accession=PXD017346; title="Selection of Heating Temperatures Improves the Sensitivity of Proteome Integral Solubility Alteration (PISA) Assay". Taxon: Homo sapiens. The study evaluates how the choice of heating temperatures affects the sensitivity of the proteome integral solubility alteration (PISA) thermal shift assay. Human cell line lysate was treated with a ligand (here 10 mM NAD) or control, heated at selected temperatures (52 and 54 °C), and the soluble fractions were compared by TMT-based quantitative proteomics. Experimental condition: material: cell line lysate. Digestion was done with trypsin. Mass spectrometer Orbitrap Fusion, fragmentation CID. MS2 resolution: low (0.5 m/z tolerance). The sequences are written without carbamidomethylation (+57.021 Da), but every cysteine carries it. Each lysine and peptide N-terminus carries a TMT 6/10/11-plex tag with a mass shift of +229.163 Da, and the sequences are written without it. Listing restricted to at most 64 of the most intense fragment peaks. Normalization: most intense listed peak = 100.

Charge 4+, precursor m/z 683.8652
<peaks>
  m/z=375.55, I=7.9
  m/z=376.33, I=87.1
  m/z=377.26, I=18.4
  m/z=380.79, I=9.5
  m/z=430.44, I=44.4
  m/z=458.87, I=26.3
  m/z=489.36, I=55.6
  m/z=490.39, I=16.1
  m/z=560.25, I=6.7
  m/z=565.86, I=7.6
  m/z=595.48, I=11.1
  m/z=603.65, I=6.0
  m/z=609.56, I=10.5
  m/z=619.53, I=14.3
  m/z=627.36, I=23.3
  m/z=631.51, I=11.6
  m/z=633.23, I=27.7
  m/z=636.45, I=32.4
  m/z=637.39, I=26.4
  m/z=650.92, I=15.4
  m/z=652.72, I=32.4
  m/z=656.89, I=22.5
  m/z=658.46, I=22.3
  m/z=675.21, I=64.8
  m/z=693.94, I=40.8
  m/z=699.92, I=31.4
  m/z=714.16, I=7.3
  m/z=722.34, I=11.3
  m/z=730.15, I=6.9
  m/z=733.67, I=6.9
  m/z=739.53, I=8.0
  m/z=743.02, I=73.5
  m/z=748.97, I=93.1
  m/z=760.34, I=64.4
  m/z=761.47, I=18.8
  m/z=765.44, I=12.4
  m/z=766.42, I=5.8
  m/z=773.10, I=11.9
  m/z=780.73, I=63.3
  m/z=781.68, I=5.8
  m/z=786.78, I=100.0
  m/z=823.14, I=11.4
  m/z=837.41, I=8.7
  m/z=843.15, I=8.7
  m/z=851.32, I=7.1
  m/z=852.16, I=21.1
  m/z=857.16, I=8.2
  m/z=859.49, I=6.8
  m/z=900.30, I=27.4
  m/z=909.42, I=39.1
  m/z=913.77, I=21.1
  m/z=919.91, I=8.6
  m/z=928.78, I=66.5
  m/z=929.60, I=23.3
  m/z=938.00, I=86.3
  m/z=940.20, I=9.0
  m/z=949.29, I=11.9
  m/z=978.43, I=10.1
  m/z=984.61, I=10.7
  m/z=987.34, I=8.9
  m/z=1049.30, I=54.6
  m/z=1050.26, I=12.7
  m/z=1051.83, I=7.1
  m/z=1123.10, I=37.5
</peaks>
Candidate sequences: unknown
Observed mass: 2731.432 Da